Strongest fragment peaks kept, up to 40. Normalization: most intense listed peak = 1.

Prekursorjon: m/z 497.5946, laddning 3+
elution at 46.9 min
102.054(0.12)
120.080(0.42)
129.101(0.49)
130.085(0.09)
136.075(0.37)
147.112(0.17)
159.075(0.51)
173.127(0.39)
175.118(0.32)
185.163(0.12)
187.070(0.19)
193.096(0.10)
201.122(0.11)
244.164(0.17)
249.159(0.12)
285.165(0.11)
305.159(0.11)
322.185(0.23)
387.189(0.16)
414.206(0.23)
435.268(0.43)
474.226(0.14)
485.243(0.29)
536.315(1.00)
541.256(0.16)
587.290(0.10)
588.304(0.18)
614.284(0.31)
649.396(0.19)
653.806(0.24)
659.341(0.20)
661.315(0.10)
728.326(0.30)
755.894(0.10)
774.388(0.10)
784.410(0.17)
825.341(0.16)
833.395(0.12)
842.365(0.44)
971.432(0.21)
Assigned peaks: 175.118 is y1 +R, 322.185 is y2 +F, 435.268 is y3 +L, 536.315 is y4 +T, 649.396 is y5 +L, 285.165 is b2 +RQ, 414.206 is b3 +E, 485.243 is b4 +A, 614.284 is b5 +E, 728.326 is b6 +N, 842.365 is b7 +N, 305.159 is y2-NH3, 825.341 is b7-NH3, 102.054 is imm(E), 120.080 is imm(F)
Peptide call: RQEAENNLTLFR
Confidence: very strong
Formula: C63H103N21O21
Mass error: -1.2 ppm
Share of listed intensity explained: 49%
Cleavages seen: 10 of 11
Protein's organism: Labeo rohita
Measured neutral mass: 1489.762 Da

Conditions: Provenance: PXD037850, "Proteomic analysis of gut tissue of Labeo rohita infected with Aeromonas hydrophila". Sample from Labeo rohita. The protease used was trypsin. The fragmentation method was HCD, and the measurements were made on Orbitrap Fusion.